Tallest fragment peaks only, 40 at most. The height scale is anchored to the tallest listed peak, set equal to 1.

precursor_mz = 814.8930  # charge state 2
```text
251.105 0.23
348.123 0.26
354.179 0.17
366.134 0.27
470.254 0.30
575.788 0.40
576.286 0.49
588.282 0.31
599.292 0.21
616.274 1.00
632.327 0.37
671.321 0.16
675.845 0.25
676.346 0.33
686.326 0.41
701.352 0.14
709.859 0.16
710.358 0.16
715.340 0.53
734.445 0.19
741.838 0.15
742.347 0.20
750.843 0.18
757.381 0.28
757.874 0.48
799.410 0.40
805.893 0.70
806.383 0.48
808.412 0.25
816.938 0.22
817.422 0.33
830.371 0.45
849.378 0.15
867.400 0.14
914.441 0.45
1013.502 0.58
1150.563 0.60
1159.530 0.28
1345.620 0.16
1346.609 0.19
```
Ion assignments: 616.274 [b5]; 805.893 [precursor-H2O++]; 1150.563 [y9]; 1013.502 [y8]; 715.340 [b6]; 576.286 [y9++ iso1]; 806.383 [precursor-NH3++]; 914.441 [y7]; 830.371 [b7]; 686.326 [y5]; 799.410 [y6]; 575.788 [y9++]; 632.327 [y10++]; 676.346 [y11++ iso1]; 588.282 [a5]; 470.254 [y3]; 757.381 [y12++]; 1159.530 [b10]; 366.134 [b3]; 348.123 [b3-H2O]; 675.845 [y11++]; 251.105 [a2]; 599.292 [y4]; 1345.620 [b11]; 741.838 [b12++]
Putative peptide: DYSLHVDISEWHK (confidence 0.99)
Modified residues: none; Formula: C74H105N19O23; Calculated monoisotopic mass: 1627.7631 Da; Mass error: +5.1 ppm; Backbone bonds with an ion: 12 of 12; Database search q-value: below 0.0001; From protein: Dihydropyrimidinase-related protein 2 (DPYSL2, Q16555); Residues: 134-146; Species: Homo sapiens; Cleavage: one end was not made by the enzyme; Stretches of unproven order: none

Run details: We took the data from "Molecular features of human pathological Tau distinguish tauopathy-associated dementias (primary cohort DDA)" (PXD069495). The biological source of the sample is Homo sapiens. Experimental condition: material: cerebral cortex; clinical group: chronic traumatic encephalopathy; extract: sarkosyl-insoluble fraction. Digested with trypsin. These spectra were measured on timsTOF Pro.